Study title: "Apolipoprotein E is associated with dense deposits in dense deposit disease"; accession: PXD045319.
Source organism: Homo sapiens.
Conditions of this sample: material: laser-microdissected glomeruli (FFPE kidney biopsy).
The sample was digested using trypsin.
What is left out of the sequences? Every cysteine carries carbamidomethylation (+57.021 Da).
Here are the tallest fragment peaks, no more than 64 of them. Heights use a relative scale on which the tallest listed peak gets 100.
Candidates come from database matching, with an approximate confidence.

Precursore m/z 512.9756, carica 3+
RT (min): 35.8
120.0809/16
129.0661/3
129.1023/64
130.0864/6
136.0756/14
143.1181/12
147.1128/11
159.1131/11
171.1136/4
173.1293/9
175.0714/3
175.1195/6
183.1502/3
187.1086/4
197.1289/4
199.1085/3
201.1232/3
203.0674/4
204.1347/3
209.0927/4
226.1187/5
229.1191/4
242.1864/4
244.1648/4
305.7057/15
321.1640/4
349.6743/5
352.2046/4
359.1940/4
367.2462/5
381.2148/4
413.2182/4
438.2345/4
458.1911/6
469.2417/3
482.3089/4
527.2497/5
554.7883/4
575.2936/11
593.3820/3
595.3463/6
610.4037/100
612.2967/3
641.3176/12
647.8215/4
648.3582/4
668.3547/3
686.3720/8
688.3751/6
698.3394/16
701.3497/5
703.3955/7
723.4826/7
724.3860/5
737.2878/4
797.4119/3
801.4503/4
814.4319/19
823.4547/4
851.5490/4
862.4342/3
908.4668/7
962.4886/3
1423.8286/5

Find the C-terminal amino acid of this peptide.
Lysine, K.

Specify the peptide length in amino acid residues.
13 amino acid residues.

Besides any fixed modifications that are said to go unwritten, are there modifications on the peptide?
No, there is none to report.

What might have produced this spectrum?
LKLDSEQLPLRPK
Conf.: very high, 99%
Also possible: none

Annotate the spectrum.
610.4037 y5, 129.1023 y1-H2O, 814.4319 b7, 305.7057 y5++, 147.1128 y1, 686.3720 b6, 723.4826 y6, 130.0864 y1-NH3, 367.2462 internal-PLR, 1423.8286 y12, 242.1864 b2, 244.1648 y2, 851.5490 y7, 593.3820 y5-NH3, 797.4119 b7-NH3
Probably co-isolated: DKADFCIIHYAGK, 3+, precursor 513.25. Ions: 204.1347 y2, 438.2345 y4, 575.2936 y5, 688.3751 y6, 737.2878 b6